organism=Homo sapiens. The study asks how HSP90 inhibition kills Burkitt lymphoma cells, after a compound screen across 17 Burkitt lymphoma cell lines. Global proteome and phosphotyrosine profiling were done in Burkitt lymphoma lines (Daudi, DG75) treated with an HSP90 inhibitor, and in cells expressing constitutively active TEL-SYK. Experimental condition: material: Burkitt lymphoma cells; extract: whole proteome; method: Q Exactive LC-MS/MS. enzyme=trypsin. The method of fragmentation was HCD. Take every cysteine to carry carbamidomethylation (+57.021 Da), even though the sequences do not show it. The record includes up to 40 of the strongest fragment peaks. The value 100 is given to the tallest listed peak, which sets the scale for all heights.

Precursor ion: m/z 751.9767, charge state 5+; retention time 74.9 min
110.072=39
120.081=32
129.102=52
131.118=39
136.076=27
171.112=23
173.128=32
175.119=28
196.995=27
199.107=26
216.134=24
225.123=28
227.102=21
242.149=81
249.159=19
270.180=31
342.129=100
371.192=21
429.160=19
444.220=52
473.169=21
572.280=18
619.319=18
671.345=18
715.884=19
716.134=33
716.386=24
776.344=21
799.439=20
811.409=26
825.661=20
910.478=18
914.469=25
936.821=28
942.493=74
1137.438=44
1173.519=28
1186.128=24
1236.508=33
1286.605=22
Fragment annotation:
175.119  y1 +R
444.220  y4 +PGD
572.280  y5 +Q
671.345  y6 +V
799.439  y7 +K
914.469  y8 +D
1186.128  y21²⁺
942.493  y26³⁺
242.149  b2 +LQ
371.192  b3 +E
225.123  b2-NH3
342.129  internal PED
429.160  internal SPED
473.169  internal PEDM
110.072  Imm-H
120.081  Imm-F
Possible sequences:
- LQESPEDMPAGQTPHTVILFAHNDLVDKVQPGDR with an M+1 precursor - 90%
Mods: none; Formula: C163H256N46O54S; Share of listed intensity explained: 48%; Taxon: Homo sapiens; Stretches of unproven order: L1-Q2, S4-M8, P9-T13, P14-V26, P31-D33